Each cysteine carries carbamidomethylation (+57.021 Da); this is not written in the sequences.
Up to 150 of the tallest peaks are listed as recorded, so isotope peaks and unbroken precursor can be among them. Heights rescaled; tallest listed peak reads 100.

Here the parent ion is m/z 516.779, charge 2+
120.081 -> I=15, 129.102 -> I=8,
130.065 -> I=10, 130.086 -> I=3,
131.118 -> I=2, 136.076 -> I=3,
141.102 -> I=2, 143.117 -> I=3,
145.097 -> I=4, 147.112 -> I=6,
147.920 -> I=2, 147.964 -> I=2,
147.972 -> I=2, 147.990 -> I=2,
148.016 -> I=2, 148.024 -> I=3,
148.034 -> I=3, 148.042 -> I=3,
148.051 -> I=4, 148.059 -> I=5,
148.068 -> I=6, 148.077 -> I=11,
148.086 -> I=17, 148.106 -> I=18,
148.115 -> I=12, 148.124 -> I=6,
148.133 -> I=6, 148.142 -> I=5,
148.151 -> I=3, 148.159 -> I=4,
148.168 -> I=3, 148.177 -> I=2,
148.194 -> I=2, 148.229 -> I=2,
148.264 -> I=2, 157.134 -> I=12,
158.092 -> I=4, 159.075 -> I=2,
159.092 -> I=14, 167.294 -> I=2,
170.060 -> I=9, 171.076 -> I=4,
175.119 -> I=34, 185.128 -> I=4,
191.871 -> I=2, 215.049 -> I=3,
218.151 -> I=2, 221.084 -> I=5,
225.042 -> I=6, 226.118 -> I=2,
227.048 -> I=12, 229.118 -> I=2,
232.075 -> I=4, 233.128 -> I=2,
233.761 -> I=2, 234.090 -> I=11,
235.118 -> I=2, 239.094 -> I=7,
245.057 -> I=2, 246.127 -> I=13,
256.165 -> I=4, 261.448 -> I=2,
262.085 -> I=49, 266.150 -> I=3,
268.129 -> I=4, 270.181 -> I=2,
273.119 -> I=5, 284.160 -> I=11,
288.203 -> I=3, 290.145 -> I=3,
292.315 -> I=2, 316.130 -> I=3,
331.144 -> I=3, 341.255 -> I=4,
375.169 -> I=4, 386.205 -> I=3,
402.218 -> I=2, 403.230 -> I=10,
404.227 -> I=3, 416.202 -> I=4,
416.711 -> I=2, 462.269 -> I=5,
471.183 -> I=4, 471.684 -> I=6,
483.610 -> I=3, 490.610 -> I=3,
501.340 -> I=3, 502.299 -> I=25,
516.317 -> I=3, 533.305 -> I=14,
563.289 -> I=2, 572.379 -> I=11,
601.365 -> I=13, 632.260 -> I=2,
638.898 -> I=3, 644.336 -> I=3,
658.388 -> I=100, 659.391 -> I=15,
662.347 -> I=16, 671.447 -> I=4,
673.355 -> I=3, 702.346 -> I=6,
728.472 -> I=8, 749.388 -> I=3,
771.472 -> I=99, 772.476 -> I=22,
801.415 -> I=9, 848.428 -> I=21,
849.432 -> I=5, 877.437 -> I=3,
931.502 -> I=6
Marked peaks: {"658.388": "y6", "771.472": "y7", "262.085": "b2", "175.119": "y1", "502.299": "y4", "772.476": "y7 13C", "659.391": "y6 13C", "601.365": "y5", "234.090": "a2", "403.230": "y3", "931.502": "y8", "273.119": "y2-NH3", "256.165": "internal GVV", "158.092": "y1-NH3", "375.169": "b3", "331.144": "internal CLG", "290.145": "y2", "386.205": "y3-NH3", "270.181": "internal LGV", "229.118": "internal LD"}
Suggested sequence: TCLGVVLDR - 0.99
Modifications: only the fixed ones
Elemental formula: C43H77N13O14S
Intensity explained: 46%
Bonds covered: 8 of 8
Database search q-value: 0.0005
Observed mass: 1031.543 Da
Residues the ladder does not order: none

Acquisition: The protein sample was treated with trypsin for digestion. The peptides were measured on Orbitrap Fusion.